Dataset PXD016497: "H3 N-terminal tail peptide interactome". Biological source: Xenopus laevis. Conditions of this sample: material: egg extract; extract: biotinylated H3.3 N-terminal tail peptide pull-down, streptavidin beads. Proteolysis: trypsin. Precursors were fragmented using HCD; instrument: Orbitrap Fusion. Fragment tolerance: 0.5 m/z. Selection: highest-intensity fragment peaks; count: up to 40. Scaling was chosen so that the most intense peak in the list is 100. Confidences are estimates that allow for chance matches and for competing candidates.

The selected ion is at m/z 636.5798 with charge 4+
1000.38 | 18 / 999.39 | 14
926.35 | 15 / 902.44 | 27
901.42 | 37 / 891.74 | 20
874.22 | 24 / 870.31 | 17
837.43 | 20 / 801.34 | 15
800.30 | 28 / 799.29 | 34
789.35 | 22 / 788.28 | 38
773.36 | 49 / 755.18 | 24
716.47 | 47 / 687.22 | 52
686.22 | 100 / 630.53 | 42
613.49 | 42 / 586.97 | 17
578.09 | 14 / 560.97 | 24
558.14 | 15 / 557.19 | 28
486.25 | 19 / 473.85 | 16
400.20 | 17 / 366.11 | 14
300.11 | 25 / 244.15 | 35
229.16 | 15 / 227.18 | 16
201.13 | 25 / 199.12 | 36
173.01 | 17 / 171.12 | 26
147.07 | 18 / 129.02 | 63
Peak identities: 129.02 (a(1) or y(1)-H2O) | 147.07 (y(1)) | 229.16 (y(4)++) | 244.15 (y(2)) | 400.20 (y(3)) | 486.25 (b(4)) | 557.19 (b(5)) | 686.22 (b(6)) | 687.22 (b(6) isotope) | 716.47 (y(13)++) | 773.36 (y(14)++) | 788.28 (y(7)) | 789.35 (y(7) isotope) | 799.29 (b(7)) | 837.43 (y(15)++) | 870.31 (b(8)) | 901.42 (y(8)) | 902.44 (y(8) isotope) | 999.39 (b(9))
Interpretation: REEAAELAELDTSNIIETTGRPK
Estimated probability: 99%
Modified residues: none; Chemical formula: C106H179N31O41; Monoisotopic mass: 2542.2875 Da; Precursor mass error: +1.0 ppm; Intensity explained: 58%; Organism: Xenopus laevis; Measured neutral mass: 2542.290 Da